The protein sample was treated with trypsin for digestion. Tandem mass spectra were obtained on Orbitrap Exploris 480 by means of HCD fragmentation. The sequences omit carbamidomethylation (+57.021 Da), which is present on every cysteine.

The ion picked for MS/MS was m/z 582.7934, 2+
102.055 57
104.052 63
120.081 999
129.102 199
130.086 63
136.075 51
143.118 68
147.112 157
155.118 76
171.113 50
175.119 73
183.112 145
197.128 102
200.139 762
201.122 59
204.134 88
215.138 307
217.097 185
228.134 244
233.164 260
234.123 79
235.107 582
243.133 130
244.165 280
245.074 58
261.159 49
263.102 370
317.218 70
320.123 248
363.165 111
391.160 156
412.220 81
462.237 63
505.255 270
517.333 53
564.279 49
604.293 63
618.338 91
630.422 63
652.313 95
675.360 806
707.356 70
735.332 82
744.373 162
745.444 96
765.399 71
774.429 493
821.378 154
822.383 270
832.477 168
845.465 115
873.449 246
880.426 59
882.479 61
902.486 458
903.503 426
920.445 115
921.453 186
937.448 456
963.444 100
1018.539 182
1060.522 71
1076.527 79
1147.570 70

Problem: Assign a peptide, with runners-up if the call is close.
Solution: DFGAVGIGLCR
Confidence: 0.99

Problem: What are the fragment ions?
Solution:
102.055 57 ?
104.052 63 ?
120.081 999 F immonium
129.102 199 ?
130.086 63 ?
136.075 51 ?
143.118 68 ?
147.112 157 ?
155.118 76 ?
171.113 50 ?
175.119 73 y1
183.112 145 ?
197.128 102 ?
200.139 762 ?
201.122 59 ?
204.134 88 ?
215.138 307 ?
217.097 185 ?
228.134 244 int(GAV)
233.164 260 ?
234.123 79 ?
235.107 582 a2
243.133 130 ?
244.165 280 ?
245.074 58 ?
261.159 49 ?
263.102 370 b2
317.218 70 ?
320.123 248 b3
363.165 111 a4
391.160 156 b4
412.220 81 ?
462.237 63 ?
505.255 270 y4
517.333 53 ?
564.279 49 ?
604.293 63 ?
618.338 91 y5
630.422 63 ?
652.313 95 ?
675.360 806 y6
707.356 70 ?
735.332 82 ?
744.373 162 ?
745.444 96 ?
765.399 71 ?
774.429 493 y7
821.378 154 ?
822.383 270 ?
832.477 168 ?
845.465 115 y8
873.449 246 ?
880.426 59 ?
882.479 61 ?
902.486 458 y9
903.503 426 ?
920.445 115 ?
921.453 186 ?
937.448 456 ?
963.444 100 ?
1018.539 182 ?
1060.522 71 ?
1076.527 79 ?
1147.570 70 ?
Likely co-fragmented peptide: FLPDKAIDLMDEAAAK (3+), giving 147.112 = y1, 261.159 = b2, 604.293 = y6, 735.332 = y7, 963.444 = y9, 1076.527 = y10, 1147.570 = y11